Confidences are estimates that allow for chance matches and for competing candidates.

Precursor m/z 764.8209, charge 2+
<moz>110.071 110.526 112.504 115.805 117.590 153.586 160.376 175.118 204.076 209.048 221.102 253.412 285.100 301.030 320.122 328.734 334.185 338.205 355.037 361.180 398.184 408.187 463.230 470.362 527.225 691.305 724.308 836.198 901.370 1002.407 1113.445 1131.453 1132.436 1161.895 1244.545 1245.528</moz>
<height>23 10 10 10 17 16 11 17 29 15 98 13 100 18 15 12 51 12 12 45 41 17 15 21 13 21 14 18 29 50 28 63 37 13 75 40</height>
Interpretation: M[Oxidation]HLETGGSSHDEGR (99%)
Formula: C59H93N21O25S
Error: -6.5 ppm
Matched intensity: 61%
Source protein: Uncharacterized protein (NITMOv2_1768, A0A0K2GB67)
Taxon: Nitrospira moscoviensis
Fragment assignments: 110.07 = Imm-H, 175.12 = y1, 221.10 = b2-64, 285.10 = b2, 334.19 = b3-64, 361.18 = y3, 398.18 = b3, 463.23 = b4-64, 527.23 = b4, 691.31 = y13(2+), 724.31 = b7-18, 901.37 = y9, 1113.45 = y11-18, 1131.45 = y11, 1244.55 = y12

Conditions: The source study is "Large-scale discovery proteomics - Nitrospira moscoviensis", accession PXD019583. In terms of species, the sample is from Nitrospira moscoviensis. Sample conditions: run type: fraction series; strain: M-1; genome: NZ_CP011801.1; material: cells; medium: NOB mineral salts medium with nitrite; setting: membrane bioreactor, steady state; extract: soluble protein fraction, high pH reversed-phase fractionated; fraction: high pH fraction 2. Digested with trypsin. Which instrument? Q Exactive.